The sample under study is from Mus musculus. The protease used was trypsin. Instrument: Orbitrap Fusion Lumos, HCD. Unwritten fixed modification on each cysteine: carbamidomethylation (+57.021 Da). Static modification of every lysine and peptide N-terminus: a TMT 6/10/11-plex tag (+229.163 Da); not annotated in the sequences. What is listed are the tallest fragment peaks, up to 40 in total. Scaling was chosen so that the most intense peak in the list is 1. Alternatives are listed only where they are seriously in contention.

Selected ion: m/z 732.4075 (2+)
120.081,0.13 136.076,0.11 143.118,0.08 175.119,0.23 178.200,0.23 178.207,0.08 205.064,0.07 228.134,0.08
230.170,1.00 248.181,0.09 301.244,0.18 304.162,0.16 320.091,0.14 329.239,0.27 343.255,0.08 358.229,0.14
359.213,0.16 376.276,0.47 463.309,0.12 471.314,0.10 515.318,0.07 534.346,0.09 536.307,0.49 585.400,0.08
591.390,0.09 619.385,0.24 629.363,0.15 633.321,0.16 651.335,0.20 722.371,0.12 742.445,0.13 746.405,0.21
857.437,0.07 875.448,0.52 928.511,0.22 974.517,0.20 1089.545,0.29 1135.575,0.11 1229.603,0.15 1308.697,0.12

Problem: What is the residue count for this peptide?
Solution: 8 residues.

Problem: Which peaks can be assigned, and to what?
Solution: 376.276 y1, 536.307 y2, 651.335 y3, 722.371 y4, 1135.575 y7, 329.239 b1, 515.318 b2, 629.363 b3, 742.445 b4, 928.511 b6, 633.321 y3-H2O, 301.244 a1, 230.170 tag ion

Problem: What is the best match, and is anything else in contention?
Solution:
  VWNLAN[Deamidated]CK: 0.99

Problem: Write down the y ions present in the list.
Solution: y1, y2, y3, y4 and y7.

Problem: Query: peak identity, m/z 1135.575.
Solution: The ion at m/z 1135.575 is y7, corresponding to the last 7 residues (WNLANCK), charge 1+.

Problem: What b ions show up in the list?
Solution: b1, b2, b3, b4 and b6.

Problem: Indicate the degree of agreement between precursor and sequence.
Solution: Using the theoretical m/z of 732.4077, one obtains an error of -0.3 ppm.